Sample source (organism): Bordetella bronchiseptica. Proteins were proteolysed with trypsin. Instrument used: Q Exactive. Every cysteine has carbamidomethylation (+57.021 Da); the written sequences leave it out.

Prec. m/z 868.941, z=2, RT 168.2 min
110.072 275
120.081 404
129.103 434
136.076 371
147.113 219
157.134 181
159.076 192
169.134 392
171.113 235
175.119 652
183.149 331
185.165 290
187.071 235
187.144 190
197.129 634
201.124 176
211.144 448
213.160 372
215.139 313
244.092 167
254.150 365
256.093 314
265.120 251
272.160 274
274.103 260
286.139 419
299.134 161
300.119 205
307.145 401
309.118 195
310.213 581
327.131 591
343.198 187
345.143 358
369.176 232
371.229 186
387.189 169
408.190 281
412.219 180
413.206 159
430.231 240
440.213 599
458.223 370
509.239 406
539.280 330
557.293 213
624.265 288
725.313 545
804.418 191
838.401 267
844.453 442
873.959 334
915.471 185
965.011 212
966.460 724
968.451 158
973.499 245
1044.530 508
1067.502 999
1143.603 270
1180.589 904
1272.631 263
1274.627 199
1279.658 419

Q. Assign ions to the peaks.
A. {"y1": 147.113, "y2": 307.145, "y3": 408.190, "y4": 509.239, "y5": 624.265, "y6": 725.313, "y7": 838.401, "y9": 966.460, "y10": 1067.502, "y11": 1180.589, "y12": 1279.658, "b2": 187.071, "b3": 244.092, "b4": 345.143, "b5": 458.223, "b6": 557.293, "y1-H2O": 129.103, "b4-H2O": 327.131, "b5-H2O": 440.213, "b6-H2O": 539.280, "a2": 159.076, "a5": 430.231, "int. GTL-H2O": 254.150, "int. DGT-H2O": 256.093, "int. GTL": 272.160, "int. DGT": 274.103, "int. ITGA": 343.198, "int. GTLV": 371.229, "int. DGTL": 387.189}

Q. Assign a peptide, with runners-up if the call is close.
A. ADGTLVITGAITDTTCK (high)

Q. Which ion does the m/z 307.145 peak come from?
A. m/z 307.145, ion y2, the last 2 residues (CK), charge 1+.